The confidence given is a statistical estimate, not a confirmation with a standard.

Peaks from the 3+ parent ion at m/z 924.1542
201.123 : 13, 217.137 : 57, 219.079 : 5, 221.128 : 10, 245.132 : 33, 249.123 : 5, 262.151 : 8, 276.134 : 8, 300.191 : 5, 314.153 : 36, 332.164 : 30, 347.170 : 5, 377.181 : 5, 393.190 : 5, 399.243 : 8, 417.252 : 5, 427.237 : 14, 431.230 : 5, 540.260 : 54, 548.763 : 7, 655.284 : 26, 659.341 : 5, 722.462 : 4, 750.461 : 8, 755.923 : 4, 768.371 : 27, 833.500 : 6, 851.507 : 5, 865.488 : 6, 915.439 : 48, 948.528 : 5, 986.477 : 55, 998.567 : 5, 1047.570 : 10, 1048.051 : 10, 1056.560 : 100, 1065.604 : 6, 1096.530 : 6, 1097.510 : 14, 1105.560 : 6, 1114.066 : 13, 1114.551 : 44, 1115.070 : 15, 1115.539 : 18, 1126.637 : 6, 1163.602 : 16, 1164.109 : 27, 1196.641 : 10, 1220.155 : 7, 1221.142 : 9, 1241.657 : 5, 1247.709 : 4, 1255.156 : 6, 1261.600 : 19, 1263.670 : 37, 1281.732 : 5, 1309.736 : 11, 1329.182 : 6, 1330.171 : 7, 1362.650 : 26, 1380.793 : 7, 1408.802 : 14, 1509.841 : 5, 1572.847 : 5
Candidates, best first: {"IMSIVDPNRLGLVTFQAFIDFMSR": 0.99}
Chemical formula: C126H200N32O34S2
Calculated mass: 2769.4346 Da
Precursor mass error: +2.2 ppm
Share of listed intensity explained: 86%
Neutral mass: 2769.441 Da
Stretches of unproven order: P7-G11, S23-R24
What each peak is:
| m/z | ion |
|---|---|
| 1056.560 | y_18^2+ |
| 217.137 | a_2 |
| 986.477 | y_8 |
| 540.260 | y_4 |
| 915.439 | y_7 |
| 1114.551 | y_9 |
| 1263.670 | y_22^2+ |
| 314.153 | b_3-H2O |
| 245.132 | b_2 |
| 332.164 | b_3 |
| 1164.109 | y_20^2+ iso1 |
| 768.371 | y_6 |
| 1362.650 | y_11 |
| 655.284 | y_5 |
| 1261.600 | y_10 |
| 1163.602 | y_20^2+ |
| 1408.802 | b_13 |
| 1097.510 | y_9-NH3 |
| 427.237 | b_4-H2O |
| 201.123 | int. SI |
| 1114.066 | y_19^2+ |
| 1309.736 | b_12 |
| 1196.641 | b_11 |
| 221.128 | int. TF-CO |
| 1047.570 | y_18-H2O^2+ |
| 1048.051 | y_18-NH3^2+ |
| 276.134 | int. FQ |
| 262.151 | y_2 |
| 548.763 | y_9-H2O^2+ |
| 1220.155 | y_21^2+ |
| 1096.530 | y_9-H2O |
| 1255.156 | b_22^2+ |
| 1329.182 | y_23^2+ |
| 1105.560 | y_19-NH3^2+ |
| 249.123 | int. TF |
| 219.079 | int. MS |
| 431.230 | int. MSIV |
| 300.191 | int. SIV |
| 659.341 | b_6 |
| 377.181 | int. TFQ |
| 347.170 | int. FQA |
| 1281.732 | a_12 |
| 1509.841 | b_14 |
| 393.190 | y_3 |

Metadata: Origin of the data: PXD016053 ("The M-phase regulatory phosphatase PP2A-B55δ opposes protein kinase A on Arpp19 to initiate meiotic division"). The sample originates from Xenopus laevis. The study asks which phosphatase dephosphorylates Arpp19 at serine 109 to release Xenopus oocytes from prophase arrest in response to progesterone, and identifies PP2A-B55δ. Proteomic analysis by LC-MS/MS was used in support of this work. Enzymatic digestion was performed using trypsin. Tandem mass spectra were obtained on Q Exactive Plus.